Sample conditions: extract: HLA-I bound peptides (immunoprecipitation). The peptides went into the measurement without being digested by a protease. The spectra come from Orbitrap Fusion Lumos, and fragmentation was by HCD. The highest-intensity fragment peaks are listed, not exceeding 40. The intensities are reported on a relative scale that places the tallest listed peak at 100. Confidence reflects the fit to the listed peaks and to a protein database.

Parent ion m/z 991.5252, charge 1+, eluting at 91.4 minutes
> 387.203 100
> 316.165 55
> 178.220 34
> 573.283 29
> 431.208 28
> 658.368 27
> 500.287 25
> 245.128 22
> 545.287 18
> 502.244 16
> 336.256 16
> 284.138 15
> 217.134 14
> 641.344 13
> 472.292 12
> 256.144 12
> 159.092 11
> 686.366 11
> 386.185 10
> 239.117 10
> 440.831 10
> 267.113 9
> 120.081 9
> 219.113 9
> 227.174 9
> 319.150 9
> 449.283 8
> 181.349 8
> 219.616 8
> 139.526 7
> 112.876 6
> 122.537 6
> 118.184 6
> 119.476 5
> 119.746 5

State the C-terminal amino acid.
Valine, V.

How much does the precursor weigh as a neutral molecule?
Multiplying (m/z − 1.00728) by 1 gives a neutral mass of 990.518 Da.

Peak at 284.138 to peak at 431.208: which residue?
Difference 147.070, in line with phenylalanine (F) (residue mass 147.068).

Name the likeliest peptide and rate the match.
WPFAAISTV, probability 0.99

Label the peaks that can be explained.
284.14 b2
431.21 b3
502.24 b4
573.28 b5
686.37 b6
256.14 a2
545.29 a5
658.37 a6
316.17 int(PFA)
387.20 int(PFAA)
500.29 int(PFAAI)
120.08 Imm-F
159.09 Imm-W

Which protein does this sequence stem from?
Lysophosphatidylcholine acyltransferase 2 (LPCAT2, Q7L5N7), residues 81 to 89.

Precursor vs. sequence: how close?
Against the calculated m/z of 991.5247, the error is +0.5 ppm.

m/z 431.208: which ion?
That peak, m/z 431.208, is b3: the first 3 residues (WPF), charge 1+.